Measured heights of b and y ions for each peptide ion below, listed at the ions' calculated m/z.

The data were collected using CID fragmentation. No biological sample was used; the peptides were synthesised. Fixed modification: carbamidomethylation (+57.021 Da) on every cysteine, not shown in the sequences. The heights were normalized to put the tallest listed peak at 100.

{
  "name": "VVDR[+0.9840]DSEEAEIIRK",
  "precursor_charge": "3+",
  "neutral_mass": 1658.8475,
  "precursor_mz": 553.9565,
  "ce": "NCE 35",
  "mzs": [731.363, 595.307, 780.897, 673.849, 199.144, 537.793, 314.171],
  "intensities": [100, 10, 8, 6, 5, 2, 1],
  "assignment": ["y12^2", "y10^2", "y13^2", "y11^2", "b2", "y9^2", "b3"]
}

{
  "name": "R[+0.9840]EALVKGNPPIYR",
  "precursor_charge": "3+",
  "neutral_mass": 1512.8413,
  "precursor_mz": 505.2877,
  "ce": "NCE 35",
  "mzs": [614.364, 323.190, 522.303, 578.846, 472.769, 678.885, 548.319, 645.372, 670.372, 483.772, 451.266, 570.325, 816.436, 226.137, 287.135, 408.722, 435.246, 274.663, 358.172, 380.211, 471.256, 869.484, 338.182, 588.840],
  "intensities": [100, 65, 59, 49, 37, 32, 31, 30, 8, 6, 5, 5, 5, 3, 3, 3, 3, 2, 2, 2, 2, 2, 1, 1],
  "assignment": ["y11^2", "y5^2", "y9^2", "y10^2", "y8^2", "y12^2", "y4", "y5", "b12^2", "b9^2", "y3", "b5", "y7", "y3^2", "b2", "y7^2", "b8^2", "y4^2", "b3", "y6^2", "b4", "b8", "y2", "b11^2"]
}

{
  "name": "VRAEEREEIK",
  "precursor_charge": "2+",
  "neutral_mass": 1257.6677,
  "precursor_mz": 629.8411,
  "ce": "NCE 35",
  "mzs": [500.246, 456.257, 556.788, 803.426, 585.299, 435.725, 1003.505, 674.383, 371.204, 256.177, 518.282, 741.400, 260.197, 580.307, 932.468, 327.214, 389.239, 870.443, 999.485],
  "intensities": [100, 36, 36, 28, 26, 18, 17, 16, 8, 6, 6, 6, 3, 3, 3, 2, 2, 2, 2],
  "assignment": ["b8^2", "b4", "b9^2", "y6", "b5", "b7^2", "y8", "y5", "b6^2", "b2", "y4", "b6", "y2", "y9^2", "y7", "b3", "y3", "b7", "b8"]
}